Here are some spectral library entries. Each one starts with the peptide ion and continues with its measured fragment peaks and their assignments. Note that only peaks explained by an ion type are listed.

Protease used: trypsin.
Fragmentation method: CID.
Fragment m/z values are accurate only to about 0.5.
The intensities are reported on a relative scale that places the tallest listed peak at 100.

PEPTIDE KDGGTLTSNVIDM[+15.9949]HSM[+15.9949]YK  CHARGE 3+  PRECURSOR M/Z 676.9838
* 572.40 | 5 b6
* 635.29 | 5 y10 2+
* 786.00 | 5 y13 2+
* 874.45 | 8 b9
* 875.43 | 4 b9 M+1
* 893.70 | 23 y16 2+
* 942.18 | 26 b17 2+ or y17-H2O 2+
* 943.24 | 29 y7
* 944.32 | 6 y7 M+1
* 951.17 | 100 y17 2+
* 973.36 | 14 b10
* 974.38 | 6 b10 M+1
* 1056.34 | 11 y8
* 1057.32 | 3 y8 M+1
* 1201.55 | 8 b12
* 1202.52 | 4 b12 M+1
Match confidence: 0.99